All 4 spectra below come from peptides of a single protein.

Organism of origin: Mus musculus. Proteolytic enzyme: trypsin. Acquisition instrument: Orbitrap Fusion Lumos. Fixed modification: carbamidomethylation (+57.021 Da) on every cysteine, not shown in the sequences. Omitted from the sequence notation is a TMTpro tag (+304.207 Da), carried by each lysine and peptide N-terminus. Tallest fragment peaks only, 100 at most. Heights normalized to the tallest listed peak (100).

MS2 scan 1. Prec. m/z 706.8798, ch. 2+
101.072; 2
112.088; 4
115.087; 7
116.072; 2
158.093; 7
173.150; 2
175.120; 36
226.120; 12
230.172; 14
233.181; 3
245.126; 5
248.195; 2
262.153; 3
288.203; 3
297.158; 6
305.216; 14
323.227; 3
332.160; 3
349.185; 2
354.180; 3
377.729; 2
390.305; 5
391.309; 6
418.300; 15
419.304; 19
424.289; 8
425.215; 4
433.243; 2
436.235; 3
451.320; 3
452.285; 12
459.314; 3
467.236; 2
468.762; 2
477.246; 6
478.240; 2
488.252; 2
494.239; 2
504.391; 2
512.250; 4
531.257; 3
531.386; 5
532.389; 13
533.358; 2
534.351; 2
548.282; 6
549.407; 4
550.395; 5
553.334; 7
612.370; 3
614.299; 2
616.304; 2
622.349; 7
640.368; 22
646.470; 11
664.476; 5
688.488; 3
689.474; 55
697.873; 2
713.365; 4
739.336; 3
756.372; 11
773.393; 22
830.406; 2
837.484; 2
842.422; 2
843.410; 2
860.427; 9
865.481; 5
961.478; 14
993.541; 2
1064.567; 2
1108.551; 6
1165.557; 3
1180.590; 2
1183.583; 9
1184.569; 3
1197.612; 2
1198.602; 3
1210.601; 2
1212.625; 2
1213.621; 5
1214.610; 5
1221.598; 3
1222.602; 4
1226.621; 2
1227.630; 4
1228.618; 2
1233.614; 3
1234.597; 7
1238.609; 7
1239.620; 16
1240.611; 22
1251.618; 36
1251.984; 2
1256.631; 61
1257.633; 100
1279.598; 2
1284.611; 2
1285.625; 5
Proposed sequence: FTSPQAGASSR
Match confidence: 99%
Peak annotations:
m/z 101.072: imm(Q)
m/z 112.088: imm(R-NH3)
m/z 158.093: y1-NH3
m/z 175.120: y1
m/z 245.126: y2-NH3
m/z 262.153: y2
m/z 297.158: internal PQA
m/z 305.216: tag ion
m/z 332.160: y3-NH3
m/z 349.185: y3
m/z 354.180: internal PQAG
m/z 424.289: a1
m/z 425.215: internal PQAGA
m/z 452.285: b1
m/z 477.246: y5
m/z 512.250: internal PQAGAS
m/z 531.257: y6-NH3
m/z 548.282: y6
m/z 553.334: b2
m/z 612.370: a3
m/z 622.349: b3-H2O
m/z 640.368: b3
m/z 697.873: parent-H2O++
m/z 756.372: y8-NH3
m/z 773.393: y8
m/z 837.484: a5
m/z 842.422: y9-H2O
m/z 843.410: y9-NH3
m/z 860.427: y9
m/z 865.481: b5
m/z 961.478: y10
m/z 993.541: b7
m/z 1064.567: b8
m/z 1221.598: b10-NH3

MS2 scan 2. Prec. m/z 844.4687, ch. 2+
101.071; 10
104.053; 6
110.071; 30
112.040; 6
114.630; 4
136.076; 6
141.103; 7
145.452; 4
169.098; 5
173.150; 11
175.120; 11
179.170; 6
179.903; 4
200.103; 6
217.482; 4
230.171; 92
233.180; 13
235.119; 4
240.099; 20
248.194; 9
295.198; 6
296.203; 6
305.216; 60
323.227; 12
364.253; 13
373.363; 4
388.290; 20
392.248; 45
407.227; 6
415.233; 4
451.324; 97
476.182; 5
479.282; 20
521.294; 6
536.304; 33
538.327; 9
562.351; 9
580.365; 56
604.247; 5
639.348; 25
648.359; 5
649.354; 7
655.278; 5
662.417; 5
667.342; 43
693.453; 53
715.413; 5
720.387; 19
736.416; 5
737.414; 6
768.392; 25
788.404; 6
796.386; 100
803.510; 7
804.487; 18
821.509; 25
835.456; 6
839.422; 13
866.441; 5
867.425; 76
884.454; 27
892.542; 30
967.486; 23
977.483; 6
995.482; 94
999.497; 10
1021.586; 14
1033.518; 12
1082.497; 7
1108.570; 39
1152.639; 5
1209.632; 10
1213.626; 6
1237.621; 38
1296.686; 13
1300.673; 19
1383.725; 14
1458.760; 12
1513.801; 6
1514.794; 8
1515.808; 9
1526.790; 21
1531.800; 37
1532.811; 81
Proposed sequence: SSGMEAQLEK
Match confidence: 99%
Peak annotations:
m/z 101.071: imm(Q)
m/z 104.053: imm(M)
m/z 200.103: internal AQ
m/z 305.216: tag ion
m/z 364.253: a1
m/z 392.248: b1
m/z 451.324: y1
m/z 479.282: b2
m/z 536.304: b3
m/z 562.351: y2-H2O
m/z 580.365: y2
m/z 639.348: a4
m/z 667.342: b4
m/z 693.453: y3
m/z 768.392: a5
m/z 796.386: b5
m/z 803.510: y4-H2O
m/z 804.487: y4-NH3
m/z 821.509: y4
m/z 835.456: parent-H2O++
m/z 867.425: b6
m/z 892.542: y5
m/z 967.486: a7
m/z 977.483: b7-H2O
m/z 995.482: b7
m/z 1021.586: y6
m/z 1108.570: b8
m/z 1152.639: y7
m/z 1237.621: b9
m/z 1296.686: y9

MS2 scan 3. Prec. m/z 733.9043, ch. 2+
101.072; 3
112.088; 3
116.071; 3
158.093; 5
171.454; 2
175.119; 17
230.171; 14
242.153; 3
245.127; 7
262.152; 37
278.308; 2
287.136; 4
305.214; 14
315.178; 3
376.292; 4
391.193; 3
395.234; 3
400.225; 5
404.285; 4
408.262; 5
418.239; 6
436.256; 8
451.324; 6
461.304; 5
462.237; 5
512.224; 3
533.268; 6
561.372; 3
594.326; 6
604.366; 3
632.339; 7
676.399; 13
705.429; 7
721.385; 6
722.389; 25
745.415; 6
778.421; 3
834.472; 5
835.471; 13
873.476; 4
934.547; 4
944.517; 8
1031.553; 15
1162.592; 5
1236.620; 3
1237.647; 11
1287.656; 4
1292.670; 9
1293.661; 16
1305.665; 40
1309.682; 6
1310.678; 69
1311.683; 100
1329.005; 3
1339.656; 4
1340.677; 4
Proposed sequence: MSAQLVAAESR
Match confidence: 99%
Peak annotations:
m/z 101.072: imm(Q)
m/z 112.088: imm(R-NH3)
m/z 158.093: y1-NH3
m/z 175.119: y1
m/z 242.153: internal VAA
m/z 245.127: y2-NH3
m/z 262.152: y2
m/z 287.136: internal SAQ
m/z 305.214: tag ion
m/z 391.193: y3
m/z 408.262: a1
m/z 436.256: b1
m/z 462.237: y4
m/z 533.268: y5
m/z 594.326: b3
m/z 632.339: y6
m/z 722.389: b4
m/z 745.415: y7
m/z 835.471: b5
m/z 873.476: y8
m/z 934.547: b6
m/z 944.517: y9
m/z 1031.553: y10
m/z 1292.670: b10

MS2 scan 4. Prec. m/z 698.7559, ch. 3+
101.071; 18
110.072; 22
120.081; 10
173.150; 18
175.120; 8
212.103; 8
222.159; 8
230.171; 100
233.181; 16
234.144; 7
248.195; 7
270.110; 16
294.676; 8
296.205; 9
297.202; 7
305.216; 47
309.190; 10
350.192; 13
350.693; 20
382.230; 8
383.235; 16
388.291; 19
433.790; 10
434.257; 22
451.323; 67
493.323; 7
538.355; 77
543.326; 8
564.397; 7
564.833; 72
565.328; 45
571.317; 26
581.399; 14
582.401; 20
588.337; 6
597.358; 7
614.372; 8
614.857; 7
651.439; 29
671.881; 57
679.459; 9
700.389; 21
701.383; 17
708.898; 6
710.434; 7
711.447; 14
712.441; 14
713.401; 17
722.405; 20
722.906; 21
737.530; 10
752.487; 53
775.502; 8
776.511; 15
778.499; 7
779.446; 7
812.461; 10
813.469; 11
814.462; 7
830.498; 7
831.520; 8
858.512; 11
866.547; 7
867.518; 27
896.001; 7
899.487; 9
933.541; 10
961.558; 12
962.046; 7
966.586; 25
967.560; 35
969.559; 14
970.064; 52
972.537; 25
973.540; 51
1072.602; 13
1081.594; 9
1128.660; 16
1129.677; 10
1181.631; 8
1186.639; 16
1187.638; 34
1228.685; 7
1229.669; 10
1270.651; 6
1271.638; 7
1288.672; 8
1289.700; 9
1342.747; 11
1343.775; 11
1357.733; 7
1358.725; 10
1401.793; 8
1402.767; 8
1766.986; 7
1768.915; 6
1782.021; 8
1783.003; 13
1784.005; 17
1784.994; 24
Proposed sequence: KEFDVDTLSK
Match confidence: 90%
Peak annotations:
m/z 120.081: imm(F)
m/z 305.216: tag ion
m/z 433.790: b2++
m/z 434.257: y5++
m/z 451.323: y1
m/z 538.355: y2
m/z 564.833: b4++
m/z 614.372: b5++
m/z 651.439: y3
m/z 671.881: b6++
m/z 713.401: b7-H2O++
m/z 722.405: b7++
m/z 722.906: b7++ M+1
m/z 737.530: b1
m/z 752.487: y4
m/z 813.469: b9-H2O++
m/z 866.547: b2
m/z 867.518: y5
m/z 966.586: y6
m/z 1081.594: y7
m/z 1128.660: b4
m/z 1228.685: y8
m/z 1342.747: b6
m/z 1357.733: y9
m/z 1358.725: y9 M+1

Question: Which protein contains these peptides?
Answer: Cortactin-binding protein 2 (Cttnbp2, B9EJA2).